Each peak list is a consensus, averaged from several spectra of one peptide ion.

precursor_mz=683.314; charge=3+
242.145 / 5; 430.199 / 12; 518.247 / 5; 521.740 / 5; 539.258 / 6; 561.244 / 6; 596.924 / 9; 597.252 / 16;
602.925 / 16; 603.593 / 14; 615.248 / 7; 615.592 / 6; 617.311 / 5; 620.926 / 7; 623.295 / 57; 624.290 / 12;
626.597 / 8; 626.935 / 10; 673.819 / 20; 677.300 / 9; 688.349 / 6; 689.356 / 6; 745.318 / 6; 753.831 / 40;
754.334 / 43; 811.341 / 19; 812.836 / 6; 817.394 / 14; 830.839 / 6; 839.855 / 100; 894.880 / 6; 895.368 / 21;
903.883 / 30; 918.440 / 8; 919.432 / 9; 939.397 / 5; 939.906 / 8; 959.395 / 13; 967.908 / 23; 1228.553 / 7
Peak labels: 539.258 (y9^2), 623.295 (y11^2 +PA), 673.819 (y12^2 +T), 753.831 (y13^2 +C(+57.02)), 811.341 (y14^2 +D), 839.855 (y15^2 +G), 903.883 (y16^2 +Q), 602.925 (y16^3), 939.397 (y17^2 +A), 626.597 (y17^3), 967.908 (y18^2 +G), 242.145 (b3 +LGA), 1228.553 (y11-NH3), 745.318 (y13-NH3^2), 830.839 (y15-H2O^2), 894.880 (y16-H2O^2), 895.368 (y16-NH3^2), 959.395 (y18-NH3^2), 677.300 (parent-H2O^3), 626.935 (y17^3 M+1), 754.334 (y13^2 M+1), 939.906 (y17^2 M+1)
Peptide call: LGAQGDC(+57.02)TPAATLC(+57.02)ADRDR - 99%
Chemical formula: C80H134N28O31S2 | Monoisotopic mass: 2046.9211 Da

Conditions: The analysed material came from Zea mays. Fragmentation used: CID.